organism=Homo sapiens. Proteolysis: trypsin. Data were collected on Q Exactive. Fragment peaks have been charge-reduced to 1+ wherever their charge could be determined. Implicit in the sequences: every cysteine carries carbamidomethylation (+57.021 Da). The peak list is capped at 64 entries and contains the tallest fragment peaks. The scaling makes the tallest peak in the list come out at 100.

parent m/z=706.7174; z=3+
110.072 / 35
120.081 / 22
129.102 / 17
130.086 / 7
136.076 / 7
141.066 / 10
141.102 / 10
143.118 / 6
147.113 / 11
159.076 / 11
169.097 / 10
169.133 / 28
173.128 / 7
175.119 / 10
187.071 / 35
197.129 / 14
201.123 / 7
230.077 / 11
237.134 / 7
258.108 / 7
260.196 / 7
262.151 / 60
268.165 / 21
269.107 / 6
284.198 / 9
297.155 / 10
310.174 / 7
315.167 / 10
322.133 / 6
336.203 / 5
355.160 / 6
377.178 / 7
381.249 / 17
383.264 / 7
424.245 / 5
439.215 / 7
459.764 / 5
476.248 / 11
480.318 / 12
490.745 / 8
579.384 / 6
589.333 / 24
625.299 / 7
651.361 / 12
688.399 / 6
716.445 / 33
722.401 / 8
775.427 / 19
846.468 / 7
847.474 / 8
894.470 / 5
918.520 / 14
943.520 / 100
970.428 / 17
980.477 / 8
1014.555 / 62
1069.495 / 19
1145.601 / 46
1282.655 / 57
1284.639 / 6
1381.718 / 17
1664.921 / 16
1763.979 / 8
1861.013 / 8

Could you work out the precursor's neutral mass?
First m/z − 1.00728, then × 3: 2117.130 Da.

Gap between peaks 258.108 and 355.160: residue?
Here the gap is 97.052, a match for proline (P) with its residue mass of 97.053.

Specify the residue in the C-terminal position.
Arginine, R.

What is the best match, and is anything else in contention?
#1 ADAPVALVVHMAPASVLVDSR | 0.99

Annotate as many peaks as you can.
- y9, 943.520
- y10, 1014.555
- y2, 262.151
- y12, 1282.655
- y11, 1145.601
- imm(H), 110.072
- b2, 187.071
- int. PV-CO, 169.133
- y5, 589.333
- int. APV, 268.165
- y7, 775.427
- int. PVAL, 381.249
- y13, 1381.718
- y16, 1664.921
- int. PV, 197.129
- int. PVALV, 480.318
- a2, 159.076
- y4, 476.248
- y1, 175.119
- int. AP, 169.097
- int. AP-CO, 141.102
- int. VAL, 284.198
- y8 13C, 847.474
- y17, 1763.979
- b3, 258.108
- y8, 846.468
- int. VALV, 383.264
- int. VH, 237.134
- y3, 377.178
- int. VHMA, 439.215
- int. HM, 269.107
- b4, 355.160
- int. PVALVV, 579.384
- y6, 688.399
- int. VVH, 336.203

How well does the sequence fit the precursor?
Expected m/z 706.7174; deviation 0.0 ppm.